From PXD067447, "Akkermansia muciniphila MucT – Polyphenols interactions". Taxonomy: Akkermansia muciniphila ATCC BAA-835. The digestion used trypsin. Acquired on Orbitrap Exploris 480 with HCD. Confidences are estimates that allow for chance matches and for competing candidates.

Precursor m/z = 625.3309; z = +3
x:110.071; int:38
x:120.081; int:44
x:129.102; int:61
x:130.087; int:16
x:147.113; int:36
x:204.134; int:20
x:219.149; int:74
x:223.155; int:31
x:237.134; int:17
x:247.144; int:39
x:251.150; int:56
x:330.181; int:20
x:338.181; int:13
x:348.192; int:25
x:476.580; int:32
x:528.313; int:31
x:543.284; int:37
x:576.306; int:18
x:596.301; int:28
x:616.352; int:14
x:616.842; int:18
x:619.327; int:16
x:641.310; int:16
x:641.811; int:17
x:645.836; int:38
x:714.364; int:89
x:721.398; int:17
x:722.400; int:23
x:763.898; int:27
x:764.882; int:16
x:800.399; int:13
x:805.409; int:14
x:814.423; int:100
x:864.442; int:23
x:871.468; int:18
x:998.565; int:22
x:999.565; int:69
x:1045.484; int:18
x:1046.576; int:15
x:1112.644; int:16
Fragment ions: 147.11 (y1 +K), 596.30 (y11^2+), 645.84 (y12^2+ +V), 714.36 (y13^2+ +H), 763.90 (y14^2+ +V), 814.42 (y15^2+ +T), 543.28 (y15^3+), 576.31 (y16^3+ +V), 247.14 (b2 +FV), 348.19 (b3 +T), 800.40 (b15^2+), 864.44 (b16^2+ +K), 129.10 (y1-H2O), 130.09 (y1-NH3), 330.18 (b3-H2O), 219.15 (a2), 619.33 (prec-H2O^3+), 237.13 (int. VH), 338.18 (int. TVH), 110.07 (immonium H), 120.08 (immonium F)
Putative peptide: FVTVHVTGGRTEDEAKK
Certainty: very high, 99%
PTMs: none
Theoretical neutral mass: 1872.9694 Da
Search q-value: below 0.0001
Source protein: Arginine biosynthesis bifunctional protein ArgJ (argJ, B2UKZ7)
Residues: 283-299
Species: Akkermansia muciniphila
Order not shown by the fragments: T7-A15